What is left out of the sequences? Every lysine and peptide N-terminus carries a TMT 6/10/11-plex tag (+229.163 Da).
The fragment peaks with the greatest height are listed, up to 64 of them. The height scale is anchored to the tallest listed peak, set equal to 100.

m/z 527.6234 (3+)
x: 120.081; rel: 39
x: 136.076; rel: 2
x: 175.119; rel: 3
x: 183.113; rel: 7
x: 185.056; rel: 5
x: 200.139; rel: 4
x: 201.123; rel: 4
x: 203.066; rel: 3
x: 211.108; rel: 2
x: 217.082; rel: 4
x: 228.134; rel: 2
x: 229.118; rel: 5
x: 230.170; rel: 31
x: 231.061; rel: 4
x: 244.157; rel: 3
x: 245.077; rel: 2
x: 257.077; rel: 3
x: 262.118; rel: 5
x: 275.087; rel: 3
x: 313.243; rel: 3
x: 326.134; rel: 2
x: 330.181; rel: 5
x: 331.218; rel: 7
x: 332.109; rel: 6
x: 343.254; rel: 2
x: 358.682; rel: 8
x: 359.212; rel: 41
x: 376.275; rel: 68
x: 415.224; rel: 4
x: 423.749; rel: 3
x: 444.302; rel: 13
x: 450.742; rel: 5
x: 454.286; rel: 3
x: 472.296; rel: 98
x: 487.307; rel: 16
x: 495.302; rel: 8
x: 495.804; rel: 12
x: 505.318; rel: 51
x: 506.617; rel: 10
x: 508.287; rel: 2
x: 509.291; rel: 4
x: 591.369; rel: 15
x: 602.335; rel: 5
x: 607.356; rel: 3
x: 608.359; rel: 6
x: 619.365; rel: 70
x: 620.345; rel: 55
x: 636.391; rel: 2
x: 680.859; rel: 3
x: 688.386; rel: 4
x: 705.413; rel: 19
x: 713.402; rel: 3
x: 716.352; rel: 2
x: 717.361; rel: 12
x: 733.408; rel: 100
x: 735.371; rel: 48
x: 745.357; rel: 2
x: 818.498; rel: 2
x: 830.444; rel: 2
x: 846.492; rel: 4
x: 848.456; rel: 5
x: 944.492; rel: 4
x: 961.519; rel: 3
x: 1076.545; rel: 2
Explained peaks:
ion	m/z
y1 +K	376.275
y2 +E	505.318
y3 +D	620.345
y4 +D	735.371
y5 +L	848.456
b1 +E	359.212
b2 +L	472.296
b3 +F	619.365
b4 +N	733.408
b5 +L	846.492
b6 +D	961.519
b7 +D	1076.545
y2-H2O	487.307
y2-H2O^2	244.157
y3-H2O	602.335
y4-H2O	717.361
y5-H2O	830.444
b2-H2O	454.286
b6-NH3	944.492
a1	331.218
a2	444.302
a3	591.369
a4	705.413
a5	818.498
NL-CO internal	200.139
LD-CO internal	201.123
DD-CO internal	203.066
DE-CO internal	217.082
NL internal	228.134
LD internal	229.118
DD internal	231.061
DE internal	245.077
FN internal	262.118
immonium F	120.081
intact tag	230.170
Best match: ELFNLDDEK, firm, 99%
Modifications: only the fixed ones; Share of listed intensity explained: 86%; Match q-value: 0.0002; From protein: Serine hydroxymethyltransferase (Shmt, Q9W457); Location: 157-165; Protein's organism: Drosophila melanogaster; Order not shown by the fragments: none

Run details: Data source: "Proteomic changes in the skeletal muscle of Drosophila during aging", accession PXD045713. Material from Drosophila melanogaster was analysed. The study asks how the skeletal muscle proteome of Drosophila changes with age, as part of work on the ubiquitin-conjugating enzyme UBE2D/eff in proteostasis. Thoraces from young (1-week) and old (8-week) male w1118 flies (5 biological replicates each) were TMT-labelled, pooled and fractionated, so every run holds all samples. The sample: run type: fraction series; strain: w1118; material: thorax (skeletal muscle), male; mixed conditions: age 1 week and 8 weeks; fraction: 12. Digestion enzyme: trypsin. MS instrument: Orbitrap Fusion | fragmentation: HCD.